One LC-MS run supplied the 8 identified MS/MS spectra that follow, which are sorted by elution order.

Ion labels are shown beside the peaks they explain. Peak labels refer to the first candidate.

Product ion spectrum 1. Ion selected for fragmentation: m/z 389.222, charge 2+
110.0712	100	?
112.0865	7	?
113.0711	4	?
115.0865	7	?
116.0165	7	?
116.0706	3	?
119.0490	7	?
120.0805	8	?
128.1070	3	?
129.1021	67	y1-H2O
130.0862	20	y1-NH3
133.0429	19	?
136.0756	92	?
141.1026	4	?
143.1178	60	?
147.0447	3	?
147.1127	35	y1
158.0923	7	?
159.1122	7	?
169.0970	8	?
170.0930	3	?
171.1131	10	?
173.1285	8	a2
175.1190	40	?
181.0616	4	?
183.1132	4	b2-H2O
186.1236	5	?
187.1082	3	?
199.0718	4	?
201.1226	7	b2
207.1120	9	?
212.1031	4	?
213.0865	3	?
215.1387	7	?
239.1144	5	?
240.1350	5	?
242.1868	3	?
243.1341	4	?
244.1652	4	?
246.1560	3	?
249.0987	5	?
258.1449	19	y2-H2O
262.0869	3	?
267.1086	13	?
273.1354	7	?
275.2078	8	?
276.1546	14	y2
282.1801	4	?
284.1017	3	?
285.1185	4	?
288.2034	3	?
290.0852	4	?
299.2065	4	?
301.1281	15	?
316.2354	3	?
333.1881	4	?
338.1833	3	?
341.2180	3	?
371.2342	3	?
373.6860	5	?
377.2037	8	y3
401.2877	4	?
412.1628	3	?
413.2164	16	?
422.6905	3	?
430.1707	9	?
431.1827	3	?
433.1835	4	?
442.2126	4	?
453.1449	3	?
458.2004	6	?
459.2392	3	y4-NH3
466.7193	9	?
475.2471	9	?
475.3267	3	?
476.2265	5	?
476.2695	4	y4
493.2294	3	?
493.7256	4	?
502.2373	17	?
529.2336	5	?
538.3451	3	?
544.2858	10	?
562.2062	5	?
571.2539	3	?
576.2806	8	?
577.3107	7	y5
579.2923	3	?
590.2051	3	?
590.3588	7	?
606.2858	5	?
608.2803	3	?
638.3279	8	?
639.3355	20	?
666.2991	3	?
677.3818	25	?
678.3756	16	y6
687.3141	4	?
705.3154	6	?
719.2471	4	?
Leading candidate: VTTVTEK
Match confidence: probable, 90%
Explained intensity: 21% | Source protein: Filamin A-interacting protein 1-like (Filip1l, Q6P6L0) | Location: 530-536

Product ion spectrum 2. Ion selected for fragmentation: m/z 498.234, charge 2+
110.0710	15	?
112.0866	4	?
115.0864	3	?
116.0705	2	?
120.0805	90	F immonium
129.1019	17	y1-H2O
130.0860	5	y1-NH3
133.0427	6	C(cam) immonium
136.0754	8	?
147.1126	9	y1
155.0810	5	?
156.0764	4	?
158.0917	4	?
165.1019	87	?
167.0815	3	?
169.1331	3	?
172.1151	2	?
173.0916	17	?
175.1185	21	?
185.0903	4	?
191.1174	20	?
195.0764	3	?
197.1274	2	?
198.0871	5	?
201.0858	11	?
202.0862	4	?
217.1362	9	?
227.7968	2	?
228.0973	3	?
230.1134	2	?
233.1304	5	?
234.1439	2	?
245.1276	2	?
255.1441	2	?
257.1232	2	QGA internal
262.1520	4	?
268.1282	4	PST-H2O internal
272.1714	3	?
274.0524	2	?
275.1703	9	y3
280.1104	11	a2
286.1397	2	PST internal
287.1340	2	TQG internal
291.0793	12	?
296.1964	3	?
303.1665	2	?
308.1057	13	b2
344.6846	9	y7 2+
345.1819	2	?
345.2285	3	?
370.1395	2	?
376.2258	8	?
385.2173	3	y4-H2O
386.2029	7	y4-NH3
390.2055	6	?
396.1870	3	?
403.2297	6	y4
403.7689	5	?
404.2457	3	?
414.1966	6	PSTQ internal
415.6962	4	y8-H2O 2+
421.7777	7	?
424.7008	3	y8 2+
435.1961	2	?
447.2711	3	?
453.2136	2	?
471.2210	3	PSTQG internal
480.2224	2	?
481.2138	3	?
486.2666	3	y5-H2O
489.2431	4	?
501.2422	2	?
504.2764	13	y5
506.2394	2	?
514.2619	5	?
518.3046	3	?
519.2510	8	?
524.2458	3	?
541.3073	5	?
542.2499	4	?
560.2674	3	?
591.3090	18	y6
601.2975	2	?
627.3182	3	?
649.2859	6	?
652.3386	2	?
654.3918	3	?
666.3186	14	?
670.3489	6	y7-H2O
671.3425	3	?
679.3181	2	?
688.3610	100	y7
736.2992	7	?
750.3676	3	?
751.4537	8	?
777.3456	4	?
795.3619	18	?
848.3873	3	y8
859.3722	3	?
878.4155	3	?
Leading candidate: FC(+57.02)PSTQGAK
Match confidence: confident, 99%
Explained intensity: 44% | Source protein: F-box only protein 30 (Fbxo30, Q8BJL1) | Location: 570-578

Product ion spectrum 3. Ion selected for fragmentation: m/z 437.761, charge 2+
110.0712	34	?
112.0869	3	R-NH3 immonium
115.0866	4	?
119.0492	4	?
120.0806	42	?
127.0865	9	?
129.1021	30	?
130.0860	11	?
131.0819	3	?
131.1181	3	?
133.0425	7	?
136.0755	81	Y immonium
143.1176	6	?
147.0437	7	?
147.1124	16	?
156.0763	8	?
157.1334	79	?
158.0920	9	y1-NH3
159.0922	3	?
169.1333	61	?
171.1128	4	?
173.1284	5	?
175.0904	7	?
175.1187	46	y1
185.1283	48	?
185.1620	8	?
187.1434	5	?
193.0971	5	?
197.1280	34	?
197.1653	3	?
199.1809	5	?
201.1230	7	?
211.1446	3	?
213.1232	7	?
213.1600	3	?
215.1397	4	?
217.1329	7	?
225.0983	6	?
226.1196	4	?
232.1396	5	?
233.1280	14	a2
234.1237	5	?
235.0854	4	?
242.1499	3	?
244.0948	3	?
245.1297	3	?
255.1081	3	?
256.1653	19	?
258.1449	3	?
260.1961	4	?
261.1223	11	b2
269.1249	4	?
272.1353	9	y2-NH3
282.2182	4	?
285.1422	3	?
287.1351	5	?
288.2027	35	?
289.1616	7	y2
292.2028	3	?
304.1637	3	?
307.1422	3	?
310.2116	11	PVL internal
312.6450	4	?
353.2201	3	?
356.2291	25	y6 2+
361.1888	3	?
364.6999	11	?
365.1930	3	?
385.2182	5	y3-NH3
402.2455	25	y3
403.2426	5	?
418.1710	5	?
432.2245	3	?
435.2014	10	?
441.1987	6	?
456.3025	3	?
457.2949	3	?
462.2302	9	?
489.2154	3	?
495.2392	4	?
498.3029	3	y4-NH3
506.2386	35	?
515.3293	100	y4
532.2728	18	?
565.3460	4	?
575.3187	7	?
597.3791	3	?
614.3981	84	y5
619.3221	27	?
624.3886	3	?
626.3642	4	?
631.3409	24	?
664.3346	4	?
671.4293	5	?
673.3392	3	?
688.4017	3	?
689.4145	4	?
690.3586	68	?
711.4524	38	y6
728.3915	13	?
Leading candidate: YPVLINR
Match confidence: confident, 99%
Explained intensity: 34% | Source protein: Rho guanine nucleotide exchange factor 2 (Arhgef2, Q60875) | Location: 395-401

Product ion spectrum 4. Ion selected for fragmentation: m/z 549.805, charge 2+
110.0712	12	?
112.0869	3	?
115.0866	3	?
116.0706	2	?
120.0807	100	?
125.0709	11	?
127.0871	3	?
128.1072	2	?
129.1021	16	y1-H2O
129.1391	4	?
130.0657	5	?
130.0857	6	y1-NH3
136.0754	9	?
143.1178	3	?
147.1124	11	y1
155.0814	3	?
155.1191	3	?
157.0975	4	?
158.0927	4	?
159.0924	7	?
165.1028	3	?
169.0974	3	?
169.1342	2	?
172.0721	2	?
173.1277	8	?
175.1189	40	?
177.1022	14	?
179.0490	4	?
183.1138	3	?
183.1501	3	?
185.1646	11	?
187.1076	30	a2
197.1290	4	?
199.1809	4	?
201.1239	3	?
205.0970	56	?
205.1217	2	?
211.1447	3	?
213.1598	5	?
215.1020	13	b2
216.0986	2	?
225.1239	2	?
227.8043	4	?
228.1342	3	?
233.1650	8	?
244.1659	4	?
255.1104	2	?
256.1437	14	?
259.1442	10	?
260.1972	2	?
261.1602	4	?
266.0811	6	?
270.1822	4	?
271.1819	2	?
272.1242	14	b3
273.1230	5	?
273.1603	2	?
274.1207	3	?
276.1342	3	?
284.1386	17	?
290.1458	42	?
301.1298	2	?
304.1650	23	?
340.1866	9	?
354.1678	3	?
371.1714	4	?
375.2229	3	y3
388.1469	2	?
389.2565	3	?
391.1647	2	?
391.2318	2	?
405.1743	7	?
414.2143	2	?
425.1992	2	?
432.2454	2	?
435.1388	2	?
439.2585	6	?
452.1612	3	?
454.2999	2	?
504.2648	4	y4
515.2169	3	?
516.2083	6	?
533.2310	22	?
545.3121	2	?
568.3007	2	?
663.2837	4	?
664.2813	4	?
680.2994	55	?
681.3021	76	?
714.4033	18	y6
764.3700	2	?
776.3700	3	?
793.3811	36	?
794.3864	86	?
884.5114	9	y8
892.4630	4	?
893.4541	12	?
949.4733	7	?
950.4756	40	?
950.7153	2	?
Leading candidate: DVGLPLEVEK
Match confidence: probable, 90%
Explained intensity: 12% | Source protein: Krev interaction trapped protein 1 (Krit1, Q6S5J6) | Location: 511-520
Probably co-isolated: FGVLFQDDR (2+), giving 175.1189 (y1), 205.0970 (b2), 290.1458 (y2), 304.1650 (b3), 405.1743 (y3), 533.2310 (y4), 680.2994 (y5), 793.3811 (y6), 949.4733 (y8)

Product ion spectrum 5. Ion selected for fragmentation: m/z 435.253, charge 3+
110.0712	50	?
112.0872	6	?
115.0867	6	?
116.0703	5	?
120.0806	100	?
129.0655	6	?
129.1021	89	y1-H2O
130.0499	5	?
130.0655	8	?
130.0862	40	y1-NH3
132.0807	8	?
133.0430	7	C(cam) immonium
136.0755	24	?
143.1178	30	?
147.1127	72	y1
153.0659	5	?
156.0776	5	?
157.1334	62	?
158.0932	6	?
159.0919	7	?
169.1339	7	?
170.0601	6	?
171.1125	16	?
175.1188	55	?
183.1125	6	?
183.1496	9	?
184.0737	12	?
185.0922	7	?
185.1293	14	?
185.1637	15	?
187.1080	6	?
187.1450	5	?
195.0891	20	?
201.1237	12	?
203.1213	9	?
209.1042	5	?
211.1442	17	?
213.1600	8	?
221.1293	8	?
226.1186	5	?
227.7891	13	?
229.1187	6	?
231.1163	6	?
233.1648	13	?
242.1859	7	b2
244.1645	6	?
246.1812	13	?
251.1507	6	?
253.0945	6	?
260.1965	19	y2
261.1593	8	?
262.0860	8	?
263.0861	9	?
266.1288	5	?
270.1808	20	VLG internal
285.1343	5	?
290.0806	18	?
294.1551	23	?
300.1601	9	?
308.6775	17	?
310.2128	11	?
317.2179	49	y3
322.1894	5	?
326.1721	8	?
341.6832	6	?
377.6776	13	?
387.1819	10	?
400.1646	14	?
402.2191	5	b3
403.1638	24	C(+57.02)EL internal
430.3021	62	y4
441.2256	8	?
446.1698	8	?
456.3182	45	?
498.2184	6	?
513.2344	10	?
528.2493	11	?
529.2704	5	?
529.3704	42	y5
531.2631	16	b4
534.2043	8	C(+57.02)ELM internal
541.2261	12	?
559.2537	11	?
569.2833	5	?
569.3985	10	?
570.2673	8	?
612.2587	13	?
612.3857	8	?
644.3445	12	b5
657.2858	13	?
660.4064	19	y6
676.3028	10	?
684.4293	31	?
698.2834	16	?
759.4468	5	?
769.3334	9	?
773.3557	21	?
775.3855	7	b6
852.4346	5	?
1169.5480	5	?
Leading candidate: LKC(+57.02)ELMVLGLK
Match confidence: confident, 99%
Explained intensity: 31% | Source protein: Splicing regulator SDE2 (Sde2, Q8K1J5) | Location: 401-411

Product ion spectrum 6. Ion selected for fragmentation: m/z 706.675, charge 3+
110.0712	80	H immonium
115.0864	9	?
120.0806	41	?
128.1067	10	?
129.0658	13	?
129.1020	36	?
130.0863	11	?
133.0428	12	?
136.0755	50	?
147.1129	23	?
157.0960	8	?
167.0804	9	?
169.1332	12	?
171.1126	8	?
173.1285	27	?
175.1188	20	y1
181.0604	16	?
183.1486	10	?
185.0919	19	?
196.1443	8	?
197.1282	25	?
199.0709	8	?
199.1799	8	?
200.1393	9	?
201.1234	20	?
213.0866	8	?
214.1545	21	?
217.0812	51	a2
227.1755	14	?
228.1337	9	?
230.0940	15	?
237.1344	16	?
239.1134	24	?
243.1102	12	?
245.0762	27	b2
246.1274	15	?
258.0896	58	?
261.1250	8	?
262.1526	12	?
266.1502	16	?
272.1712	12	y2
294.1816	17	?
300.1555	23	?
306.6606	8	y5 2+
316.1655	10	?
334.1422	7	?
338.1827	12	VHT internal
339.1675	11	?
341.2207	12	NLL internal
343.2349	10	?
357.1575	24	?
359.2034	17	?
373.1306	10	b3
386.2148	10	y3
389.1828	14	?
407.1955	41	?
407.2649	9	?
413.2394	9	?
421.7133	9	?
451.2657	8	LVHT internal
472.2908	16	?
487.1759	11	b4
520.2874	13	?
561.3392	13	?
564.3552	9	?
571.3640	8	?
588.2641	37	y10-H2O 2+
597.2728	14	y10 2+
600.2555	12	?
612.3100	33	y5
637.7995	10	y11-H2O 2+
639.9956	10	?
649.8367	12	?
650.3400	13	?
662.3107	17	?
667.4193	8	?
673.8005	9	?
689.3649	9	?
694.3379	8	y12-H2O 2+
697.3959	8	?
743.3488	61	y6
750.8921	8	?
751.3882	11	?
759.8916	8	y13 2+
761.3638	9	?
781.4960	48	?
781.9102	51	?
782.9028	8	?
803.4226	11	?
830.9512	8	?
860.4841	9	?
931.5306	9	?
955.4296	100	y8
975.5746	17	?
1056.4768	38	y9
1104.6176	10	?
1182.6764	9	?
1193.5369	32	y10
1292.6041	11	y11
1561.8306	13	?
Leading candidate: DEQNLLLVHTPDMPENPR
Match confidence: probable, 90%
Explained intensity: 34%

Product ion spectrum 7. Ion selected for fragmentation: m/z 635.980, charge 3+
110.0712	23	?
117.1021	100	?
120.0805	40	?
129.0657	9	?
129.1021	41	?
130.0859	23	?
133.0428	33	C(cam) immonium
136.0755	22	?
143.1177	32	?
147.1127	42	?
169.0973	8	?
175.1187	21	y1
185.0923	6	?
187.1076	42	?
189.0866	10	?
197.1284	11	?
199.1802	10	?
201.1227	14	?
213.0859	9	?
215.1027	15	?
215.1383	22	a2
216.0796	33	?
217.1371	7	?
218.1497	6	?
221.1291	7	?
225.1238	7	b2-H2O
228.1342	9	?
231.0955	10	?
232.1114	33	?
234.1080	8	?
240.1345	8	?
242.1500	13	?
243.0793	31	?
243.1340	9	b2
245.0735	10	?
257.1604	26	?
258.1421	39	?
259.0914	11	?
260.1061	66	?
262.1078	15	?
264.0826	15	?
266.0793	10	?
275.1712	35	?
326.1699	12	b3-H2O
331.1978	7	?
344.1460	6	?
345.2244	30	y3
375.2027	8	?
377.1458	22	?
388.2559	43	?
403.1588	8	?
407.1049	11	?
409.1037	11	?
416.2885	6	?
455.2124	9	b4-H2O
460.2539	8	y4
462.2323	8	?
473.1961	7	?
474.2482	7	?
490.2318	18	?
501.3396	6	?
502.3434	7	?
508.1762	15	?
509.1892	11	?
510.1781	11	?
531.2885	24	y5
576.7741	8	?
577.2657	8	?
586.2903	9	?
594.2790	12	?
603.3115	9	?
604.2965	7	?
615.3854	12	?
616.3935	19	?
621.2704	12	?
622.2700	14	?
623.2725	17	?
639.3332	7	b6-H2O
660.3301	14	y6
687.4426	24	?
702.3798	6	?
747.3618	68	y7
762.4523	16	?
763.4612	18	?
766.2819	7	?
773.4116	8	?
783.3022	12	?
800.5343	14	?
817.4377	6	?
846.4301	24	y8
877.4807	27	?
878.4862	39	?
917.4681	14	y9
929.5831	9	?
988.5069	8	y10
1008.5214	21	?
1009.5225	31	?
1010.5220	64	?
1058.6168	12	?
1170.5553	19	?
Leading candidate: EITELATC(+57.02)AAVSEADIGR
Match confidence: confident, 99%
Explained intensity: 17% | Source protein: Protein SON (Son, Q9QX47) | Location: 1603-1620

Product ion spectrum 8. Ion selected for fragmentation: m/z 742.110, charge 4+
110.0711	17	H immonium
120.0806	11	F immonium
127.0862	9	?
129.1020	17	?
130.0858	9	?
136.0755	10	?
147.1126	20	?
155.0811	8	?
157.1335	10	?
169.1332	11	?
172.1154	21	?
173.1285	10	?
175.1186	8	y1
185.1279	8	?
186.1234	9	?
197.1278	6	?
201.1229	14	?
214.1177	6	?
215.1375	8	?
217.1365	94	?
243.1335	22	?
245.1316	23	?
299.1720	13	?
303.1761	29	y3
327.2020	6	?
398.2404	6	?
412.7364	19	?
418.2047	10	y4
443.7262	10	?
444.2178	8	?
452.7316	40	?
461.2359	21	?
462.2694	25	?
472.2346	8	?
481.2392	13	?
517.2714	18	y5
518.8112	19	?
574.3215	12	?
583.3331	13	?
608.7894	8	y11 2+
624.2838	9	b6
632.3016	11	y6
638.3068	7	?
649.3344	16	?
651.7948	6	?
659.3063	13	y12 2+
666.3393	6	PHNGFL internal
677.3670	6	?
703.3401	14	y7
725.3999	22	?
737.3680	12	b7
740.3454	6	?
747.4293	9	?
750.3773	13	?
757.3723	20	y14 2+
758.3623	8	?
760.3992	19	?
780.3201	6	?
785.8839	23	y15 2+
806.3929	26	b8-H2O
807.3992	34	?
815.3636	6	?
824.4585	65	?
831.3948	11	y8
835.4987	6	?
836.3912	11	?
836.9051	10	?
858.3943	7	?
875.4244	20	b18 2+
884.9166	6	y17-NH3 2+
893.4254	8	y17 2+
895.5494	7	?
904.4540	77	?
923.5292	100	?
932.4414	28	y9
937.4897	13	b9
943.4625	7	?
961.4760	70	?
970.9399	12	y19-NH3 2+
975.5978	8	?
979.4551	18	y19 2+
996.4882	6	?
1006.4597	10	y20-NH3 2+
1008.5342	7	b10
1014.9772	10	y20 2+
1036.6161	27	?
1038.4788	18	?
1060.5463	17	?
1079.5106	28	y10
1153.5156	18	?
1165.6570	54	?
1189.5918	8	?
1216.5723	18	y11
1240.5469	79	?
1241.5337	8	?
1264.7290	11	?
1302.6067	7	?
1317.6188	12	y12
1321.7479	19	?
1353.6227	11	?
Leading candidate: APHNGFLSLAGDNTGPVTHFTQADVDAGR
Match confidence: confident, 99%
Explained intensity: 25% | Source protein: Chondroitin sulfate proteoglycan 4 (Cspg4, Q8VHY0) | Location: 1880-1908
Probably co-isolated: AALRPTDVVLEVGPGTGNMTVK (3+), giving 147.1126 (y1), 649.3344 (y6), 750.3773 (y7), 807.3992 (y8), 824.4585 (b8), 904.4540 (y9), 923.5292 (b9), 961.4760 (y10), 1036.6161 (b10), 1060.5463 (y11), 1165.6570 (b11), 1189.5918 (y12), 1264.7290 (b12), 1321.7479 (b13)

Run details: The sample under study is from Mus musculus. The peptides result from digestion with trypsin. Instrument and fragmentation method: Orbitrap Exploris 480, HCD.